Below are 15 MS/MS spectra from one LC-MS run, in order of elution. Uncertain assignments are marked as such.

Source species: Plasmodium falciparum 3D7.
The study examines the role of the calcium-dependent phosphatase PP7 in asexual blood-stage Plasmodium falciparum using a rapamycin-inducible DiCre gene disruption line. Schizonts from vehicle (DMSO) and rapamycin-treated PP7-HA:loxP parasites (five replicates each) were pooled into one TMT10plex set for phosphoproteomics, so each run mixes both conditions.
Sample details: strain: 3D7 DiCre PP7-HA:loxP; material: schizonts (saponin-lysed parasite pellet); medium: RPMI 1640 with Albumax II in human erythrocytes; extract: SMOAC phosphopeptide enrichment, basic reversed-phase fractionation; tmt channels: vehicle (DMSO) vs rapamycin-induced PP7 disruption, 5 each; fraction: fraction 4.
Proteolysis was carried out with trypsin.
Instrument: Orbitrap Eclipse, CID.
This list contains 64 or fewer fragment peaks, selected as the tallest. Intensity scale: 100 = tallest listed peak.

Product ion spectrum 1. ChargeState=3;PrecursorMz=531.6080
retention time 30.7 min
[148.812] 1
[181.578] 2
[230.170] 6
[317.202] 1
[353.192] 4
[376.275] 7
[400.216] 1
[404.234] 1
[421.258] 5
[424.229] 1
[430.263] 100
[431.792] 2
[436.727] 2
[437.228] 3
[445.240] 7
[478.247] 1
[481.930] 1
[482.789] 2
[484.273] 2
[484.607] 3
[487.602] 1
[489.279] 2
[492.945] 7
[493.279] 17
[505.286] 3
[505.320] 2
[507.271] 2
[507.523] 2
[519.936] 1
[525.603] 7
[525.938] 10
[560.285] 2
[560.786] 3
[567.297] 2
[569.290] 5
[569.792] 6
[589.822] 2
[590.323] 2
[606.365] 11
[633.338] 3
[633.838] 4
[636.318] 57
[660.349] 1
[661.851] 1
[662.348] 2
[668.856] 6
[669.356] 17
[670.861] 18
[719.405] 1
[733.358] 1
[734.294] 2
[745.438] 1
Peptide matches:
  (+229.16)-SSYS(+79.97)PRTEK(+229.16), probability 99%
Precursor error: +0.6 ppm
Assigned peaks:
| m/z | ion |
|---|---|
| 376.275 | y1 |
| 505.320 | y2 |
| 606.365 | y3 |
| 430.263 | y5++ |
| 317.202 | b1 |
| 404.234 | b2 |
| 567.297 | b3 |
| 734.294 | b4 |
| 745.438 | y4-NH3 |
| 421.258 | y5-H2O++ |
| 589.822 | y8-H3PO4++ |
| 636.318 | b4-H3PO4 |
| 445.240 | b6-H3PO4++ |
| 560.285 | b8-H3PO4++ |
| 525.603 | precursor-H2O+++ |
| 230.170 | tag ion |
| 525.938 | precursor-H2O+++ 13C |
| 560.786 | b8-H3PO4++ 13C |
| 590.323 | y8-H3PO4++ 13C |

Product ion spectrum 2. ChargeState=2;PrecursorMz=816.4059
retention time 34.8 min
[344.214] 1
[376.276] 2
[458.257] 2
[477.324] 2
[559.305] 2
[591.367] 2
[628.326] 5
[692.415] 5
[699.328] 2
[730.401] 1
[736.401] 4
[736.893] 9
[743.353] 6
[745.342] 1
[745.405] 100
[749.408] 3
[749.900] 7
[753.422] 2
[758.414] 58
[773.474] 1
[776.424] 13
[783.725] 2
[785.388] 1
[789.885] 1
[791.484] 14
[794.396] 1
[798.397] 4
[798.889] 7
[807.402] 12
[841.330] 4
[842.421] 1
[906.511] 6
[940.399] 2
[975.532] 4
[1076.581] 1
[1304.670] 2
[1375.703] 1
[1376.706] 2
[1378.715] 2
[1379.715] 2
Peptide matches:
  (+229.16)-NNTS(+79.97)DVTNTK(+229.16), probability 99%
Precursor error: +0.2 ppm
Assigned peaks:
| m/z | ion |
|---|---|
| 376.276 | y1 |
| 477.324 | y2 |
| 591.367 | y3 |
| 692.415 | y4 |
| 791.484 | y5 |
| 906.511 | y6 |
| 344.214 | b1 |
| 458.257 | b2 |
| 559.305 | b3 |
| 841.330 | b5 |
| 940.399 | b6 |
| 773.474 | y5-H2O |
| 975.532 | y7-H3PO4 |
| 1076.581 | y8-H3PO4 |
| 628.326 | b4-H3PO4 |
| 743.353 | b5-H3PO4 |
| 842.421 | b6-H3PO4 |
| 807.402 | precursor-H2O++ |

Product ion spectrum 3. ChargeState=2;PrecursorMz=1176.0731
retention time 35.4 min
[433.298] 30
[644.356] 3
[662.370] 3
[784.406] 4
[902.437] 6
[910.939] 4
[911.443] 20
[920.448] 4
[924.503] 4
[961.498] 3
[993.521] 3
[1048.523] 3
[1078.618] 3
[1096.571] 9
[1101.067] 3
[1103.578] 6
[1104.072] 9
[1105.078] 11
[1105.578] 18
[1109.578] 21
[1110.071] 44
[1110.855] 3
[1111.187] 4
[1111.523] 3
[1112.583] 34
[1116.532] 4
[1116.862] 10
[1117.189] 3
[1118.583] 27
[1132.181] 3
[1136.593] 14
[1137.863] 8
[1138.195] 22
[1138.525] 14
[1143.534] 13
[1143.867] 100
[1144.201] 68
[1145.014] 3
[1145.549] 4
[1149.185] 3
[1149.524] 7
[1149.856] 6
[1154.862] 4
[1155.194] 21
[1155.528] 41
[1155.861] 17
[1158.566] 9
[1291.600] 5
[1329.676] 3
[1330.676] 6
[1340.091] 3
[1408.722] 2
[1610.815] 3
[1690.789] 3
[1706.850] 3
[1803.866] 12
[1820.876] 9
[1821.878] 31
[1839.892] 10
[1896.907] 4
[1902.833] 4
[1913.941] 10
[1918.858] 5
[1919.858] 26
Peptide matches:
  (+229.16)-NSVNTTGNRSS(+79.97)YVNDGK(+229.16), probability 30%
  (+229.16)-NSVNT(+79.97)TGNRSSYVNDGK(+229.16), probability 25%
  (+229.16)-NS(+79.97)VNTTGNRSSYVNDGK(+229.16), probability 15%
  (+229.16)-NSVNTT(+79.97)GNRSSYVNDGK(+229.16), probability 10%
  another sequence or form, probability 20%
Assigned peaks (first sequence):
| m/z | ion |
|---|---|
| 433.298 | y2 |
| 662.370 | y4 |
| 924.503 | y6 |
| 644.356 | b4 |
| 1918.858 | b15 |
| 993.521 | y7-H3PO4 |
| 1329.676 | b11-H3PO4 |
| 1820.876 | b15-H3PO4 |
| 910.939 | b15-H3PO4++ |

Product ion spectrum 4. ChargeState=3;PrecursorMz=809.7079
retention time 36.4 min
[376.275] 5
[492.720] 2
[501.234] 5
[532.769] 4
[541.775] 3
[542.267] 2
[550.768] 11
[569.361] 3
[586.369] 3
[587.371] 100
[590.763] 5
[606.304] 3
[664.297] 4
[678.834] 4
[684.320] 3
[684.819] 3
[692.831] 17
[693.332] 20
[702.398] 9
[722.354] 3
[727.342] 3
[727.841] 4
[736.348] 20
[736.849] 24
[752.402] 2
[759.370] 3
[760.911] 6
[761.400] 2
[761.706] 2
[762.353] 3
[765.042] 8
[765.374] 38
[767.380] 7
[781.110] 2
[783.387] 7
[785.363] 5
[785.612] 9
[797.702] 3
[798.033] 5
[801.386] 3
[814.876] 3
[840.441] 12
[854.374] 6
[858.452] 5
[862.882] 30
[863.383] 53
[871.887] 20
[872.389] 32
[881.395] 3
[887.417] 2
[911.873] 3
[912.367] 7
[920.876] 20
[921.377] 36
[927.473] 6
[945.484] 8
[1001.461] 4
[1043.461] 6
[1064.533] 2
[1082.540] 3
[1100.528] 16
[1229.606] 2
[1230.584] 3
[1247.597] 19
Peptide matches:
  (+229.16)-SNNNNNNVFHSSS(+79.97)DPNK(+229.16), probability 70%
  (+229.16)-SNNNNNNVFHSS(+79.97)SDPNK(+229.16), probability 20%
  (+229.16)-SNNNNNNVFHS(+79.97)SSDPNK(+229.16), probability 5%
Assigned peaks (first sequence):
| m/z | ion |
|---|---|
| 376.275 | y1 |
| 587.371 | y3 |
| 702.398 | y4 |
| 1043.461 | y7 |
| 590.763 | y8++ |
| 664.297 | y9++ |
| 887.417 | b6 |
| 1001.461 | b7 |
| 1100.528 | b8 |
| 1247.597 | b9 |
| 692.831 | b10++ |
| 736.348 | b11++ |
| 920.876 | b14++ |
| 569.361 | y3-H2O |
| 858.452 | y6-H3PO4 |
| 945.484 | y7-H3PO4 |
| 1082.540 | y8-H3PO4 |
| 541.775 | y8-H3PO4++ |
| 684.320 | b10-NH3++ |
| 727.342 | b11-H2O++ |
| 727.841 | b11-NH3++ |
| 871.887 | b14-H3PO4++ |
| 911.873 | b14-H2O++ |
| 912.367 | b14-NH3++ |
| 684.819 | b10-NH3++ 13C |
| 693.332 | b10++ 13C |
| 736.849 | b11++ 13C |
| 872.389 | b14-H3PO4++ 13C |
| 921.377 | b14++ 13C |

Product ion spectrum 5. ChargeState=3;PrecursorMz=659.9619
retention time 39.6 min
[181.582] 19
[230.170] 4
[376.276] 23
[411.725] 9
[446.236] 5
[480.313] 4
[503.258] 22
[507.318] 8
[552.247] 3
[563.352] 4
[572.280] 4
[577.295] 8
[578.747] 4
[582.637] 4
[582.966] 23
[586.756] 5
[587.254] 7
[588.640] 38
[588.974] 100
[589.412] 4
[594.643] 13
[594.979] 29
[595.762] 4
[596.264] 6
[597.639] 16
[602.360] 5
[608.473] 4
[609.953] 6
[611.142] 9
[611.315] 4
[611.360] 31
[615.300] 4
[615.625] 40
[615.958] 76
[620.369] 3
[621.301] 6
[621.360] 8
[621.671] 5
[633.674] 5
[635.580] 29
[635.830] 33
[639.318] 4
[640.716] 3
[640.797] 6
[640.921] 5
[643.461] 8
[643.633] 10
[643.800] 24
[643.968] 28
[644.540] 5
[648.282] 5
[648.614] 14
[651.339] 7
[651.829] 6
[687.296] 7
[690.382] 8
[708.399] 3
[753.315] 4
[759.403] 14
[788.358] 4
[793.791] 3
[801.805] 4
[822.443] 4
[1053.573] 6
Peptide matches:
  (+229.16)-LHNNNS(+79.97)NSS(+79.97)NMK(+229.16), probability 95%
Precursor error: +2.8 ppm
Assigned peaks:
| m/z | ion |
|---|---|
| 376.276 | y1 |
| 507.318 | y2 |
| 621.360 | y3 |
| 788.358 | y4 |
| 480.313 | b2 |
| 708.399 | b4 |
| 822.443 | b5 |
| 411.725 | b5++ |
| 552.247 | b7++ |
| 595.762 | b8++ |
| 801.805 | b11++ |
| 446.236 | b6-H3PO4++ |
| 503.258 | b7-H3PO4++ |
| 586.756 | b8-H2O++ |
| 587.254 | b8-NH3++ |
| 687.296 | b10-H3PO4++ |
| 230.170 | tag ion |

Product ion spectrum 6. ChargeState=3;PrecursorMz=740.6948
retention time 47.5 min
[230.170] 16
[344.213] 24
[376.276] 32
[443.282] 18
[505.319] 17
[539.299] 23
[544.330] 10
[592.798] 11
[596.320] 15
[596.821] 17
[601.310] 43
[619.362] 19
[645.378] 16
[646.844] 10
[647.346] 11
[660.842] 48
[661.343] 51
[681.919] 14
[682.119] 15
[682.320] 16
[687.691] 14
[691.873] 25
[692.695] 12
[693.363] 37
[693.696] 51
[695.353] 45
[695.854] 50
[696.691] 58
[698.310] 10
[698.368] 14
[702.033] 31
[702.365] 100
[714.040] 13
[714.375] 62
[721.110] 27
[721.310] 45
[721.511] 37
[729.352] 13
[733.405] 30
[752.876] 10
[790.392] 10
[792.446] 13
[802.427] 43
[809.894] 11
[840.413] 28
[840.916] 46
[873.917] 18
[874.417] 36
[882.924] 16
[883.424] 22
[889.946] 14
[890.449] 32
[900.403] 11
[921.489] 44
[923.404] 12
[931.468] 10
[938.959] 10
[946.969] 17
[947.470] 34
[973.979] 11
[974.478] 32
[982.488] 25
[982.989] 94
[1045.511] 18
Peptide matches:
  (+229.16)-NVTTFERNES(+79.97)NNEK(+229.16), probability 99%
Precursor error: +0.0 ppm
Assigned peaks:
| m/z | ion |
|---|---|
| 376.276 | y1 |
| 505.319 | y2 |
| 619.362 | y3 |
| 733.405 | y4 |
| 900.403 | y5 |
| 344.213 | b1 |
| 443.282 | b2 |
| 544.330 | b3 |
| 645.378 | b4 |
| 792.446 | b5 |
| 921.489 | b6 |
| 539.299 | b7++ |
| 596.320 | b8++ |
| 660.842 | b9++ |
| 802.427 | y5-H3PO4 |
| 931.468 | y6-H3PO4 |
| 1045.511 | y7-H3PO4 |
| 601.310 | y8-H3PO4++ |
| 840.413 | y12-H3PO4++ |
| 889.946 | y13-H3PO4++ |
| 695.353 | b10-H3PO4++ |
| 873.917 | b13-H3PO4++ |
| 230.170 | tag ion |
| 596.821 | b8++ 13C |
| 661.343 | b9++ 13C |
| 695.854 | b10-H3PO4++ 13C |
| 840.916 | y12-H3PO4++ 13C |
| 874.417 | b13-H3PO4++ 13C |

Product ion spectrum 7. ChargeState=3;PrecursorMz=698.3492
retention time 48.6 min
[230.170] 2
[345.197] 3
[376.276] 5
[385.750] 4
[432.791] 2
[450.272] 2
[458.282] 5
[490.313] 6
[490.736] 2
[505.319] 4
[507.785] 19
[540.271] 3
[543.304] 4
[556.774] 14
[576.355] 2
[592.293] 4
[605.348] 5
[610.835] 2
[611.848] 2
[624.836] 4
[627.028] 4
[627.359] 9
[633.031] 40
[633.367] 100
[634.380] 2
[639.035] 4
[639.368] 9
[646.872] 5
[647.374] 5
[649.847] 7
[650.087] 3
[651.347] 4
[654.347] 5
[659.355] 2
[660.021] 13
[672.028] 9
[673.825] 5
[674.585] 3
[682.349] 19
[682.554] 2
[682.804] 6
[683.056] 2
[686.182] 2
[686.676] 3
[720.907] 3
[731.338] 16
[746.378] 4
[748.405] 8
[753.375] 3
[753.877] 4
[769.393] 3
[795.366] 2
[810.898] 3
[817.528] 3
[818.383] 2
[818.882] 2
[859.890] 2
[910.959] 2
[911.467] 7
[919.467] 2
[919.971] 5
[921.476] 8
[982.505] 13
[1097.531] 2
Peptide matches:
  (+229.16)-DIPS(+79.97)NNK(+229.16)T(+79.97)DNK(+229.16), probability 90%
Precursor error: +2.2 ppm
Assigned peaks:
| m/z | ion |
|---|---|
| 376.276 | y1 |
| 605.348 | y3 |
| 818.383 | y9++ |
| 345.197 | b1 |
| 458.282 | b2 |
| 654.347 | b7++ |
| 769.393 | y9-H3PO4++ |
| 753.375 | b9-H3PO4++ |
| 230.170 | tag ion |
| 753.877 | b9-H3PO4++ 13C |
| 818.882 | y9++ 13C |

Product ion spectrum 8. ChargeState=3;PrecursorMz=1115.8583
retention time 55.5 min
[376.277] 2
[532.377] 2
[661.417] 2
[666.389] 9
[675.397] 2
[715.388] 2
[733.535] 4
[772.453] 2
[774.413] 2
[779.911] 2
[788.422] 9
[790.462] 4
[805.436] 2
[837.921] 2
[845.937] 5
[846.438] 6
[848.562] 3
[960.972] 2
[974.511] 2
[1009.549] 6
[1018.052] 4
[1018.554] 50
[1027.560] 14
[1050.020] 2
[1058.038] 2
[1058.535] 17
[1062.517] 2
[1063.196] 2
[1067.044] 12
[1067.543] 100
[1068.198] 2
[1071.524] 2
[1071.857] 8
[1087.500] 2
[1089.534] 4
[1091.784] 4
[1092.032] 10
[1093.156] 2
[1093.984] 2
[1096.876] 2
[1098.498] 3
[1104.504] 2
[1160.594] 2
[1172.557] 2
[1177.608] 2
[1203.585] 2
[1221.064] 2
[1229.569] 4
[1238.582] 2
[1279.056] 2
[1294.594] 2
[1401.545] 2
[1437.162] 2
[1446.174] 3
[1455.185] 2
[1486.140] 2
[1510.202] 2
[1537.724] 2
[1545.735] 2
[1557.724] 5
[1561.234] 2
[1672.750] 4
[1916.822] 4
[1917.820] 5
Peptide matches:
  (+229.16)-QINEELENENDDEDK(+229.16)S(+79.97)DEERK(+229.16), probability 90%
Precursor error: +0.9 ppm
Assigned peaks:
| m/z | ion |
|---|---|
| 376.277 | y1 |
| 532.377 | y2 |
| 661.417 | y3 |
| 790.462 | y4 |
| 1557.724 | b11 |
| 1672.750 | b12 |
| 1916.822 | b14 |
| 772.453 | y4-H2O |
| 974.511 | y6-H3PO4 |
| 666.389 | y7-H3PO4++ |
| 788.422 | y9-H3PO4++ |
| 845.937 | y10-H3PO4++ |
| 1229.569 | b17-H3PO4++ |
| 846.438 | y10-H3PO4++ 13C |
| 1917.820 | b14 13C |

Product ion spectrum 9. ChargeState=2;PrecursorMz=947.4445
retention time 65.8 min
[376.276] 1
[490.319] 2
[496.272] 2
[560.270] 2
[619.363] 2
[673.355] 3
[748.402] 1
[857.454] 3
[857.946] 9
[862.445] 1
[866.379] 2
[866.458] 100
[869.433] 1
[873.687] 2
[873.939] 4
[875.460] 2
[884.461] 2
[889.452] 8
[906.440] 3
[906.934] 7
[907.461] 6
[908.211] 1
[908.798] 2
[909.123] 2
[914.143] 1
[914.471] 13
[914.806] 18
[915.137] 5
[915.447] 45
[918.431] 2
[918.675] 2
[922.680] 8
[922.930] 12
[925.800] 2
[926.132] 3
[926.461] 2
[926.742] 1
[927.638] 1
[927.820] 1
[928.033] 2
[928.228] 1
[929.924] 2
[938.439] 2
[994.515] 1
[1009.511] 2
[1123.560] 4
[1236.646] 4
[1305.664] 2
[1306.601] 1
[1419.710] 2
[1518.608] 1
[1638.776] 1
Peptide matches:
  (+229.16)-M(+15.99)NS(+79.97)INFNEENK(+229.16), probability 90%
Precursor error: -0.0 ppm
Assigned peaks:
| m/z | ion |
|---|---|
| 376.276 | y1 |
| 490.319 | y2 |
| 619.363 | y3 |
| 748.402 | y4 |
| 862.445 | y5 |
| 1009.511 | y6 |
| 1123.560 | y7 |
| 1236.646 | y8 |
| 1518.608 | b10 |
| 1305.664 | y9-H3PO4 |
| 1419.710 | y10-H3PO4 |
| 560.270 | b3-H3PO4 |
| 673.355 | b4-H3PO4 |
| 1306.601 | b9-H3PO4 |
| 915.447 | precursor-CH4SO++ |
| 938.439 | precursor-H2O++ |

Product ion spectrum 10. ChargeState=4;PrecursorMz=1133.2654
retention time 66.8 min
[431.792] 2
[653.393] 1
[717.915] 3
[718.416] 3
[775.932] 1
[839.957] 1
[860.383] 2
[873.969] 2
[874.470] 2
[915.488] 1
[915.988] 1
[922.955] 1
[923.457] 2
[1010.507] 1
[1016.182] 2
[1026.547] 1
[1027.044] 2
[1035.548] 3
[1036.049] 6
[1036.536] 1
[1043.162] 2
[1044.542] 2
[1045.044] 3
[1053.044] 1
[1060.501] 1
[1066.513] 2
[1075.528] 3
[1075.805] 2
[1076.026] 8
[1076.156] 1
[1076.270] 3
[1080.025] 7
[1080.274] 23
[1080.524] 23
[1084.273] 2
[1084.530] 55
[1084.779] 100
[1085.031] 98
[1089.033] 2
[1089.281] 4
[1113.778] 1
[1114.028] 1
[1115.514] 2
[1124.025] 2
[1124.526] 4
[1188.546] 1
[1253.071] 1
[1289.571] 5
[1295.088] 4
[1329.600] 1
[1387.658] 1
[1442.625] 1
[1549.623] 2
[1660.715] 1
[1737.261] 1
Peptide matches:
  (+229.16)-ENEEESLNDQNENK(+229.16)DEET(+79.97)S(+79.97)QDENITDEK(+229.16)K(+229.16), probability 90%
Precursor error: +0.5 ppm
Assigned peaks:
| m/z | ion |
|---|---|
| 431.792 | y3++ |
| 653.393 | y7++ |
| 717.915 | y8++ |
| 922.955 | y11++ |
| 860.383 | b5 |
| 1060.501 | b7 |
| 1289.571 | b9 |
| 1660.715 | b12 |
| 1066.513 | b14++ |
| 1124.025 | b15++ |
| 1188.546 | b16++ |
| 1253.071 | b17++ |
| 873.969 | y11-H3PO4++ |
| 1115.514 | b15-NH3++ |
| 718.416 | y8++ 13C |
| 874.470 | y11-H3PO4++ 13C |
| 923.457 | y11++ 13C |
| 1124.526 | b15++ 13C |

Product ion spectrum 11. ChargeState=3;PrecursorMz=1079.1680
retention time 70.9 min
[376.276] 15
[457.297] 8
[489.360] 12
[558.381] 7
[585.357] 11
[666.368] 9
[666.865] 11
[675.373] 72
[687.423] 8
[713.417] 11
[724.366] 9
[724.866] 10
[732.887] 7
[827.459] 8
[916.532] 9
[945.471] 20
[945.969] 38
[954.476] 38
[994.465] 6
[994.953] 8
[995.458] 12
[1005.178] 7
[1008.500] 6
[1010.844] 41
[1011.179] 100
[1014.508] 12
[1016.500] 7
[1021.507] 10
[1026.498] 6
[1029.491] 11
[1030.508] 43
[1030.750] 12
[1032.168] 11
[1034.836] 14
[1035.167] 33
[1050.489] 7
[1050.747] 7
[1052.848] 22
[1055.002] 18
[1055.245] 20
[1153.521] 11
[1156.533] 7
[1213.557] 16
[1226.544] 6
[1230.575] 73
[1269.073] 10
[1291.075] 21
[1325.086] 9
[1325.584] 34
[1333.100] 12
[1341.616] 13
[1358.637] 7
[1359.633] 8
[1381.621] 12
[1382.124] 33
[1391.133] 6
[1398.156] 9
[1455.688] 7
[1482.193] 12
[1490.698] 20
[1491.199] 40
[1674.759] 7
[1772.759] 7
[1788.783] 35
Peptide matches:
  (+229.16)-NIQQNQC(+57.02)DQWEDNRYTQES(+79.97)IK(+229.16), probability 98%
Precursor error: +0.5 ppm
Assigned peaks:
| m/z | ion |
|---|---|
| 376.276 | y1 |
| 489.360 | y2 |
| 1014.508 | y6 |
| 724.366 | y9++ |
| 457.297 | b2 |
| 585.357 | b3 |
| 713.417 | b4 |
| 827.459 | b5 |
| 1230.575 | b8 |
| 1358.637 | b9 |
| 1788.783 | b12 |
| 558.381 | y3-H3PO4 |
| 687.423 | y4-H3PO4 |
| 916.532 | y6-H3PO4 |
| 675.373 | y9-H3PO4++ |
| 732.887 | y10-H3PO4++ |
| 1674.759 | y11-NH3 |
| 954.476 | y13-H3PO4++ |
| 994.465 | y13-H2O++ |
| 994.953 | y13-NH3++ |
| 1213.557 | b8-NH3 |
| 1341.616 | b9-NH3 |
| 1325.086 | b19-H3PO4++ |
| 1381.621 | b20-H3PO4++ |
| 724.866 | y9++ 13C |
| 995.458 | y13-NH3++ 13C |
| 1359.633 | b9 13C |
| 1382.124 | b20-H3PO4++ 13C |

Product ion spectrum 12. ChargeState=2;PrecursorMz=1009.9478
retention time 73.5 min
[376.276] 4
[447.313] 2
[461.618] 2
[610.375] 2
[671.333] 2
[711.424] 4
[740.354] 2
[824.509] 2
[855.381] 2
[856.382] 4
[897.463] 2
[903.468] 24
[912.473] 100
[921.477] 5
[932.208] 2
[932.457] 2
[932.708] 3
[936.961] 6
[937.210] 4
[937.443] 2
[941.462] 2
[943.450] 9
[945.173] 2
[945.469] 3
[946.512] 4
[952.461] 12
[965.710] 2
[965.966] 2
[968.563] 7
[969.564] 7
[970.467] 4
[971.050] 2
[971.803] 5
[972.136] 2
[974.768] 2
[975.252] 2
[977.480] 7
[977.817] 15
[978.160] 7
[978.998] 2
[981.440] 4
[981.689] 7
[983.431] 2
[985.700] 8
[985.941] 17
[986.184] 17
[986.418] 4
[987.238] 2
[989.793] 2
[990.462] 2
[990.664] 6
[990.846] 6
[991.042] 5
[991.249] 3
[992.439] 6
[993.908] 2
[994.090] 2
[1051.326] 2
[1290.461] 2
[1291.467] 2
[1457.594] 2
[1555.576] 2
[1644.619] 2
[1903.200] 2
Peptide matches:
  (+229.16)-GNSNS(+79.97)S(+79.97)DGSITYAK(+229.16), probability 60%
  (+229.16)-GNS(+79.97)NSS(+79.97)DGSITYAK(+229.16), probability 30%
Assigned peaks (first sequence):
| m/z | ion |
|---|---|
| 376.276 | y1 |
| 447.313 | y2 |
| 610.375 | y3 |
| 711.424 | y4 |
| 824.509 | y5 |
| 968.563 | y7 |
| 1051.326 | b7 |
| 671.333 | b5-H3PO4 |
| 1290.461 | b10-H2O |
| 969.564 | y7 13C |
| 1291.467 | b10-H2O 13C |

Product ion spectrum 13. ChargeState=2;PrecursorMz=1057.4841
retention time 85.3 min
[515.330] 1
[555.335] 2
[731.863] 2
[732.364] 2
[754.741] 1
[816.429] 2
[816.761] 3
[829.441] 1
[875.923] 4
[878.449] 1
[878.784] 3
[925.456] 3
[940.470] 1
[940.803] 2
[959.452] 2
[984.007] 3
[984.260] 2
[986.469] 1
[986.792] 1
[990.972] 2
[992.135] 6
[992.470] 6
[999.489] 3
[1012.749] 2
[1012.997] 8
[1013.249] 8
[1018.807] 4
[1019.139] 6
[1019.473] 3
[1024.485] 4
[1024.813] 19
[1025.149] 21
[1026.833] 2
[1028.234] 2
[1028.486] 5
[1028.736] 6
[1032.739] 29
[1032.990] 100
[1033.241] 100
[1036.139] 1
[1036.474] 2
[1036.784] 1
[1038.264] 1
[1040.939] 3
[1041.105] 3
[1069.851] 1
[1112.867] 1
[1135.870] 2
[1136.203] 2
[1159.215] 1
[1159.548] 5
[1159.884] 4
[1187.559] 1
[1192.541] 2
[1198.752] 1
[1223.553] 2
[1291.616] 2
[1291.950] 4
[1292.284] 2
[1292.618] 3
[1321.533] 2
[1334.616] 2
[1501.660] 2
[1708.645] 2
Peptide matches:
  (+229.16)-HESVFMNS(+79.97)NEDILNR, probability 60%
  another sequence or form, probability 40%
Assigned peaks:
| m/z | ion |
|---|---|
| 515.330 | y4 |
| 829.441 | b5 |
| 1187.559 | y10-H3PO4 |
| 1334.616 | y11-H3PO4 |
| 1501.660 | b11-H3PO4 |

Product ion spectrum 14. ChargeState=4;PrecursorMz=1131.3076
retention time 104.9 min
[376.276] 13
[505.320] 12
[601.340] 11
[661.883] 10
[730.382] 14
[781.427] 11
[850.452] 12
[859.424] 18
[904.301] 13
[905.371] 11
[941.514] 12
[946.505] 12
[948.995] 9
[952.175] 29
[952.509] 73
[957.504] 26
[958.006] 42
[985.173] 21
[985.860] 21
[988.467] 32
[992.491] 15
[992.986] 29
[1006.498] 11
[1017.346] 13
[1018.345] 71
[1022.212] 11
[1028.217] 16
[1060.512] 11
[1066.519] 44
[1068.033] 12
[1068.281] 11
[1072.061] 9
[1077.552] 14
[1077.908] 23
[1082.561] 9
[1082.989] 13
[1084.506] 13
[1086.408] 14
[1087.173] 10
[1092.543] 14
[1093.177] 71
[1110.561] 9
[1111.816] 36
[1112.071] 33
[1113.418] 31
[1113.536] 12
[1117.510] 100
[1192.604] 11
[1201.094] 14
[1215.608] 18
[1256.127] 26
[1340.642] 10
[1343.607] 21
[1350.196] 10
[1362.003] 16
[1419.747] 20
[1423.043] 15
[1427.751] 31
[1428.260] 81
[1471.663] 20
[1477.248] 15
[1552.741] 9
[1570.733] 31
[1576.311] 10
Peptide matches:
  (+229.16)-IEEEEEEPEQVPK(+229.16)EEIDYATQENK(+229.16)S(+79.97)FEEK(+229.16), probability 90%
  (+229.16)-IEEEEEEPEQVPK(+229.16)EEIDYAT(+79.97)QENK(+229.16)SFEEK(+229.16), probability 5%
Precursor error: -0.2 ppm
Assigned peaks (first sequence):
| m/z | ion |
|---|---|
| 376.276 | y1 |
| 505.320 | y2 |
| 781.427 | y4 |
| 1006.498 | y12++ |
| 601.340 | b3 |
| 730.382 | b4 |
| 859.424 | b5 |
| 988.467 | b6 |
| 1117.510 | b7 |
| 1343.607 | b9 |
| 1471.663 | b10 |
| 1570.733 | b11 |
| 1077.552 | b14++ |
| 1256.127 | b17++ |
| 850.452 | y5-H3PO4 |
| 957.504 | y12-H3PO4++ |
| 1427.751 | y18-H3PO4++ |
| 941.514 | int. PK(+229.16)EEID |
| 958.006 | y12-H3PO4++ 13C |
| 1428.260 | y18-H3PO4++ 13C |

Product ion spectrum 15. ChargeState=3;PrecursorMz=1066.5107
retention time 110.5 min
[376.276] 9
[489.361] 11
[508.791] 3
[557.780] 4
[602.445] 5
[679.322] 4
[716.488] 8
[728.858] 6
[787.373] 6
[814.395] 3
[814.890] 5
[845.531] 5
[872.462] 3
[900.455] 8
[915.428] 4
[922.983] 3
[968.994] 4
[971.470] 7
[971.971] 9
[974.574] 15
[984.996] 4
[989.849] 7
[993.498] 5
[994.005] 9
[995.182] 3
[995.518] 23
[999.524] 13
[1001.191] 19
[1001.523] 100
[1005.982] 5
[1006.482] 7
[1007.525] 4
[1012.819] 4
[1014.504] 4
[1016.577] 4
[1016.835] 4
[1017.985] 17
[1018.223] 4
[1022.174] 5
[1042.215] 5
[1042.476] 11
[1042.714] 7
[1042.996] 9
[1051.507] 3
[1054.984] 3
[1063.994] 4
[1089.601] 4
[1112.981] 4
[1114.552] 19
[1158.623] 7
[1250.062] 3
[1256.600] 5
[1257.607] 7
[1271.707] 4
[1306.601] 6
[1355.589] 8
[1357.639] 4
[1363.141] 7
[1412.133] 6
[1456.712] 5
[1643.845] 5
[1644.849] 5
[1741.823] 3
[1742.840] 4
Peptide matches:
  (+229.16)-RS(+79.97)YALVDNEVGNSNIS(+79.97)DEENIIK(+229.16), probability 55%
  (+229.16)-RSY(+79.97)ALVDNEVGNSNIS(+79.97)DEENIIK(+229.16), probability 40%
Assigned peaks (first sequence):
| m/z | ion |
|---|---|
| 376.276 | y1 |
| 489.361 | y2 |
| 602.445 | y3 |
| 716.488 | y4 |
| 845.531 | y5 |
| 974.574 | y6 |
| 1089.601 | y7 |
| 1256.600 | y8 |
| 1741.823 | y13 |
| 787.373 | b4 |
| 900.455 | b5 |
| 999.524 | b6 |
| 1114.552 | b7 |
| 557.780 | b7++ |
| 1357.639 | b9 |
| 679.322 | b9++ |
| 1456.712 | b10 |
| 728.858 | b10++ |
| 814.395 | b12++ |
| 971.470 | b15++ |
| 1158.623 | y8-H3PO4 |
| 1271.707 | y9-H3PO4 |
| 1643.845 | y13-H3PO4 |
| 993.498 | y16-H3PO4++ |
| 1016.577 | b7-H3PO4 |
| 508.791 | b7-H3PO4++ |
| 1005.982 | b16-H3PO4++ |
| 872.462 | a5 |
| 814.890 | b12++ 13C |
| 971.971 | b15++ 13C |
| 994.005 | y16-H3PO4++ 13C |
| 1006.482 | b16-H3PO4++ 13C |
| 1257.607 | y8 13C |
| 1644.849 | y13-H3PO4 13C |
| 1742.840 | y13 13C |